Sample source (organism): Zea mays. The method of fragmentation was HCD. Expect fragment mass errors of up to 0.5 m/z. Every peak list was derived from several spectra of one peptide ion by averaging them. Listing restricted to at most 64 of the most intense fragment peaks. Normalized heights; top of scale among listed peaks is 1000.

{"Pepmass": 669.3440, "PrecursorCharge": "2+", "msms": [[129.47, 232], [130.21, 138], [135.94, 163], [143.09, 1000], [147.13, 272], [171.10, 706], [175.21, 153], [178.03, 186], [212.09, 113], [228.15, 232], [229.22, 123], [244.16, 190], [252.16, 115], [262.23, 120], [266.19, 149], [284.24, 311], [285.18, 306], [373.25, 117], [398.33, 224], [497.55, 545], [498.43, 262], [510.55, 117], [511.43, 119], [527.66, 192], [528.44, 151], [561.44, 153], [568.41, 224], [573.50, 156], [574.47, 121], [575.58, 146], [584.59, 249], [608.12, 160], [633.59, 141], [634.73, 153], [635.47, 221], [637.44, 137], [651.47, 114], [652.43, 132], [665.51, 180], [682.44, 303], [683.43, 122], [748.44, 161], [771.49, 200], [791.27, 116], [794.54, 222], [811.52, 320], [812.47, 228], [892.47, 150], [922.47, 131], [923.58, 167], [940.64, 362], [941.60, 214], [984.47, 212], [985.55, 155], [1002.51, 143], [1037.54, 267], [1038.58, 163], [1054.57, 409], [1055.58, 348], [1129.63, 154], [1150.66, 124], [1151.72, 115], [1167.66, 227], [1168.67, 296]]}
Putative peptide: AVLNEENGLNHK, 99%
Formula: C56H92N18O20; Monoisotopic mass: 1336.6735 Da; Bond coverage: 7 of 11; Order not fixed by the main ion series: A1-V2, N4-E5, L9-H11
Fragment matches: y1-NH3 at 130.21, a2 at 143.09, y1 at 147.13, b2 at 171.10, b3-H2O or y2-H2O at 266.19, y2 or b3 at 284.24, y3 or b4 at 398.33, y4 at 511.43, y5 at 568.41, y10^2 at 584.59, y6 at 682.44, y6 iso1 at 683.43, y7 at 811.52, b9-H2O or y8-H2O at 922.47, b9-NH3 or y8-NH3 at 923.58, y8 or b9 at 940.64, b10-NH3 or y9-NH3 at 1037.54, y9 at 1054.57, y9 iso1 at 1055.58, y10-NH3 at 1150.66, y10 at 1167.66